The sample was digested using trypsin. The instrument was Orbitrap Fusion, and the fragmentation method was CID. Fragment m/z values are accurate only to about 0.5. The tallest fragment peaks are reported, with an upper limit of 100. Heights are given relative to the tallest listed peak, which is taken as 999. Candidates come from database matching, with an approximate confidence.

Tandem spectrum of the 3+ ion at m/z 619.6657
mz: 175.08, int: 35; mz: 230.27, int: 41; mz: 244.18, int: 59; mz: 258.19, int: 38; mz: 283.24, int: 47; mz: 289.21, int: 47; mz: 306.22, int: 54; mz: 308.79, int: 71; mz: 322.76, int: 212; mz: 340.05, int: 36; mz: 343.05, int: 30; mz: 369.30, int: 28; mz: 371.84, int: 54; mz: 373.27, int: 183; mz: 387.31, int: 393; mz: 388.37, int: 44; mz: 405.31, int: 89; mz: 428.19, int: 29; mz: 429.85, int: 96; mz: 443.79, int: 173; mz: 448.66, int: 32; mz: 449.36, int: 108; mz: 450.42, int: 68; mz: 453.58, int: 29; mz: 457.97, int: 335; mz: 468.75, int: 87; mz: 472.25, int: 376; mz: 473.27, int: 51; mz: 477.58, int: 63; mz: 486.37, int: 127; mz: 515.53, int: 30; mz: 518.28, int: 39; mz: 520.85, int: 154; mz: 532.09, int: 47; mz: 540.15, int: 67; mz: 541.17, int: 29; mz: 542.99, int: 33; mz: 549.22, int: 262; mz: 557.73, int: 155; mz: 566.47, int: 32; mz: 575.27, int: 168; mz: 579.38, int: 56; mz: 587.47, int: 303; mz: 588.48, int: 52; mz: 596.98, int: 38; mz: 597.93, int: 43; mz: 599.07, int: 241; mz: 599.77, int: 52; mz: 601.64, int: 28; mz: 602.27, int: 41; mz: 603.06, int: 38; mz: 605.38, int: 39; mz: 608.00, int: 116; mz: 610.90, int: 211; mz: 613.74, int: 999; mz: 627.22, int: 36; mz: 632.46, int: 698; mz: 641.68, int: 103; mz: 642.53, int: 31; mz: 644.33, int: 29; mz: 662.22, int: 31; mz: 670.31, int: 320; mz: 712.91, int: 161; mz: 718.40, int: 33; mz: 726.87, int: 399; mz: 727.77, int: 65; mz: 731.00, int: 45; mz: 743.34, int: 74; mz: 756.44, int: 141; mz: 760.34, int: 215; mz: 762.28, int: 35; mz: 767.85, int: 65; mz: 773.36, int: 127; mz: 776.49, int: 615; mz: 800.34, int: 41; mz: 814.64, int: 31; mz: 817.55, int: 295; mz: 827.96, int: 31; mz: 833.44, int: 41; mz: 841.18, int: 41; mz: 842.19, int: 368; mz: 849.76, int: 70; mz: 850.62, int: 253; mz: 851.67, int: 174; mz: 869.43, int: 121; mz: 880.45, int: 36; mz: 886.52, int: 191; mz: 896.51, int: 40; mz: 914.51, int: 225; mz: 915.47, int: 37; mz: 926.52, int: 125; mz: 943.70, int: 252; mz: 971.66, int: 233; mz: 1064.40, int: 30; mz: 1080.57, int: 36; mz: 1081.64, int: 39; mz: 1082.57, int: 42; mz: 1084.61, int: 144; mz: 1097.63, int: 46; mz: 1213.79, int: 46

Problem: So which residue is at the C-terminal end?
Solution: It is arginine (R).

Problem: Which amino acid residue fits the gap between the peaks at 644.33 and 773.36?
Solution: With a residue mass of 129.04, glutamate (E) matches the gap of 129.03.

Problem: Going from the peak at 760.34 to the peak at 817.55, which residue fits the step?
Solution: The match is glycine (G): gap 57.21, residue mass 57.02.

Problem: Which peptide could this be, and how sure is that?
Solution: (tmt)-REEELGPGQGGIVMR [0.99]

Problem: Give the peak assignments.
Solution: y1 = 175.08 | y2-NH3 = 289.21 | y2 = 306.22 | b3^2 = 322.76 | y3-H2O or b4^2 = 387.31 | y3 = 405.31 | b5^2 = 443.79 | y9^2 = 457.97 | b6^2 = 472.25 | y10^2 = 486.37 | b2 = 515.53 | y4 = 518.28 | b7^2 = 520.85 | y11^2 = 542.99 | b8^2 = 549.22 | y5 = 575.27 | y6 = 632.46 | b3 = 644.33 | b11^2 = 670.31 | b12^2 = 726.87 | b4-NH3 = 756.44 | y7 = 760.34 | b4 = 773.36 | b13^2 = 776.49 | y8 = 817.55 | b14^2 = 842.19 | b5-NH3 = 869.43 | b5 = 886.52 | y9 = 914.51 | y9 13C = 915.47 | b6-NH3 = 926.52 | b6 = 943.70 | y10 = 971.66 | y11 = 1084.61 | b8 = 1097.63 | y12 = 1213.79

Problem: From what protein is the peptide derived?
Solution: FAD-dependent oxidoreductase (PAPYR_1887, A0ABQ8UW21), residues 630 to 644.

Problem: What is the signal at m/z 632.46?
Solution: Ion y6 is the peak at m/z 632.46: the last 6 residues (GGIVMR), charge 1+.

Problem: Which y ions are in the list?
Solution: y1, y2, y3, y4, y5, y6, y7, y8, y9, y10, y11 and y12.